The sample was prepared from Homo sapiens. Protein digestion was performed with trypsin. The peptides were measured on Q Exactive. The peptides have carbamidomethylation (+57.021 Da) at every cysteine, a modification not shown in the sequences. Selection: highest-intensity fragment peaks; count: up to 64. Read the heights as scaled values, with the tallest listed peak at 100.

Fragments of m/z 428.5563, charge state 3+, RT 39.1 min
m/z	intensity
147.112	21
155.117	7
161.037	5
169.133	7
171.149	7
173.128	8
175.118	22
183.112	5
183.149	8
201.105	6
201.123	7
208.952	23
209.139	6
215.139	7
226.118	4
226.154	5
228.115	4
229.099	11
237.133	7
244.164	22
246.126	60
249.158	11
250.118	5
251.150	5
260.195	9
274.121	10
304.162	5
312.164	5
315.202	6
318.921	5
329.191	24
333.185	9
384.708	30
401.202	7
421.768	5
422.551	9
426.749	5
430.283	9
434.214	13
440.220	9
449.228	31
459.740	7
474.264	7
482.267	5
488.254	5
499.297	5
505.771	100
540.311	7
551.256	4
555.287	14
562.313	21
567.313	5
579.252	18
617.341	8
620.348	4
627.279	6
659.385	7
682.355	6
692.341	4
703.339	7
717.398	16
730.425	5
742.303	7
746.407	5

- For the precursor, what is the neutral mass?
  1282.647 Da, the result of (m/z minus 1.00728) times 3.

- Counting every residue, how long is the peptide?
  11 residues.

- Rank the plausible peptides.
  * CLLEGRPEPGR [near certain]

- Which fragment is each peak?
  - y1, 175.118
- a2, 246.126
- b2, 274.121
- y3-17, 312.164
- y3, 329.191
- y7^2, 384.708
- p-18^3, 422.551
- y4-18, 440.220
- y8^2, 449.228
- y9^2, 505.771
- y5, 555.287
- y10^2, 562.313

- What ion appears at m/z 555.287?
  The identity of the m/z 555.287 peak is y5: the last 5 residues (PEPGR), charge 1+.